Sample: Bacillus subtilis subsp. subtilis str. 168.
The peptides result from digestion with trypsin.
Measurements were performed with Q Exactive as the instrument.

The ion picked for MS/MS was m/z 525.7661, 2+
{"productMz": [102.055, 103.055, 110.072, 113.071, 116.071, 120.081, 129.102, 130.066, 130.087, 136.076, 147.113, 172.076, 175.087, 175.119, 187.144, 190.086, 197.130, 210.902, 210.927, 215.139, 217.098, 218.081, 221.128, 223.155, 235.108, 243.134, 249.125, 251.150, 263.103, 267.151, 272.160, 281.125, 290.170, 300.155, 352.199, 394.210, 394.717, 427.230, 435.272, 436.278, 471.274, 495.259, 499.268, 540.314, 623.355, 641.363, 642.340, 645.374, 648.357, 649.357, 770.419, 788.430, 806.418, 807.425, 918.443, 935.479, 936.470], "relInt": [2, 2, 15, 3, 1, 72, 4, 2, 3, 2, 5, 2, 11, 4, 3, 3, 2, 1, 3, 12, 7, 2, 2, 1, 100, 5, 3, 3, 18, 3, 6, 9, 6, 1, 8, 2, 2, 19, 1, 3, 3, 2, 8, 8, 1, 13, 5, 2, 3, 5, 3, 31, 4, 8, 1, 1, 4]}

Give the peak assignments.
{"y1": 147.11, "y2": 290.17, "y3": 427.23, "y4": 540.31, "y5": 641.36, "y6": 788.43, "y6++": 394.72, "b2": 263.10, "y1-H2O": 129.10, "y1-NH3": 130.09, "y2-H2O": 272.16, "y5-H2O": 623.36, "y6-H2O": 770.42, "a2": 235.11, "internal-TL-CO": 187.14, "internal-TL-H2O": 197.13, "internal-TL": 215.14, "internal-FT-CO": 221.13, "internal-LH-CO": 223.16, "internal-FT": 249.13, "internal-LH": 251.15, "internal-HE(+14.02)": 281.13, "internal-TLH": 352.20, "internal-LHE(+14.02)": 394.21, "internal-TLHE(+14.02)": 495.26, "internal-FTLH": 499.27, "imm H": 110.07, "imm F": 120.08}

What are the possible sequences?
DFFTLHE(+14.02)K
Reliability: 0.90

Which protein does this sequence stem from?
General stress protein 20U (dps, P80879), residues 34 to 41.

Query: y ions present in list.
y1, y2, y3, y4, y5 and y6.

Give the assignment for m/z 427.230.
Assignment for m/z 427.230: y3, i.e. the last 3 residues (HEK), charge 1+.